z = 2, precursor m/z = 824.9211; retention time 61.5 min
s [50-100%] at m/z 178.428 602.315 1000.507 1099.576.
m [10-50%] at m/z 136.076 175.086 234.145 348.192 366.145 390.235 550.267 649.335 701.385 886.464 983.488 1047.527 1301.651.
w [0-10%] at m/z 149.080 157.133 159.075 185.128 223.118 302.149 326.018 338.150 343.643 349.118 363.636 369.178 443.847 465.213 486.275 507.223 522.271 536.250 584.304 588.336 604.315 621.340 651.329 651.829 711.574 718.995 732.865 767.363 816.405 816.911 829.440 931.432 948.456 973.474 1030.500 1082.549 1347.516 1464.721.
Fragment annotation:
234.145	y2
390.235	y4
602.315	y6
701.385	y7
829.440	y8
886.464	y9
1000.507	y10
1099.576	y11
1301.651	y12
651.329	y12²⁺
1464.721	y13
732.865	y13²⁺
185.128	b2
348.192	b3
550.267	b4
649.335	b5
948.456	b8
1047.527	b9
584.304	y6-H2O
983.488	y10-NH3
1082.549	y11-NH3
931.432	b8-NH3
1030.500	b9-NH3
157.133	a2
522.271	a4
621.340	a5
816.405	precursor-NH3²⁺
302.149	int W[Oxidation]V
338.150	int YW[Oxidation]-CO
366.145	int YW[Oxidation]
369.178	int VPDG
465.213	int YW[Oxidation]V
136.076	imm. Y
651.829	y12²⁺ isotope
816.911	precursor-NH3²⁺ isotope
Call: ALYW[Oxidation]VNGQVPDGVSK, probable, 90%
Modified residues: oxidation on W4 | Theoretical neutral mass: 1647.8257 Da | Mass error: +1.2 ppm | Intensity explained: 76% | Bonds covered: 10 of 14 | Protein: Apolipoprotein B-100 (APOB, P04114) | Observed mass: 1647.828 Da

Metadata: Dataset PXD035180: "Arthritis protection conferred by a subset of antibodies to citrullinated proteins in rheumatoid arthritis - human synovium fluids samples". The sample was sourced from Homo sapiens. Experimental condition: material: synovial fluid, immunoprecipitated; clinical group: rheumatoid arthritis. The digesting enzyme was trypsin. The fragmentation method was HCD, and the measurements were made on Orbitrap Fusion Lumos.